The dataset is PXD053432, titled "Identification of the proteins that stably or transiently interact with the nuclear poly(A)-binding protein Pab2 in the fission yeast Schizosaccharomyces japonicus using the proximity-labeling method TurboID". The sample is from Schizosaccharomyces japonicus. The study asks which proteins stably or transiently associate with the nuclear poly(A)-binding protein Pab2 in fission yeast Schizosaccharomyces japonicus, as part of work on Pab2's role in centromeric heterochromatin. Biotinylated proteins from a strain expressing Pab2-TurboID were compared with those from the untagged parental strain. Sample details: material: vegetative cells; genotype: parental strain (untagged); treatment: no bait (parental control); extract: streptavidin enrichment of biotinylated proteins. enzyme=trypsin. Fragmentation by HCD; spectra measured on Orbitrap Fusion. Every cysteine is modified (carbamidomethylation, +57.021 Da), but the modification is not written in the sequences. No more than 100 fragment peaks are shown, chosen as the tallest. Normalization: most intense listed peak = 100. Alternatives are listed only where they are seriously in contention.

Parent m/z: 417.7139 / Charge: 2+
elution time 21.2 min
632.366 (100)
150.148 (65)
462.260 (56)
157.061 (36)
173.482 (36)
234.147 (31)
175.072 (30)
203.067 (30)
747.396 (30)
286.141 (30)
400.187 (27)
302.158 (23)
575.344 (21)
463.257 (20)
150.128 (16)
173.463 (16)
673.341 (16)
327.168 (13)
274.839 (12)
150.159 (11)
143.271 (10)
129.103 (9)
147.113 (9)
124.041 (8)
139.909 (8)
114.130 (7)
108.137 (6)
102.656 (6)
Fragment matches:
147.113,y1
234.147,y2
462.260,y4
575.344,y5
632.366,y6
747.396,y7
203.067,b2
129.103,y1-H2O
175.072,a2
286.141,internal-DGI
Peptide: SDGIDLSK (prob. 99%)
Modifications: none; Elemental formula: C34H59N9O15; Precursor mass error: +0.2 ppm; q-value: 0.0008; Source protein: Hsp70-like protein (ssc1, B6JYF3); Observed mass: 833.413 Da; Residues the ladder does not order: D5-L6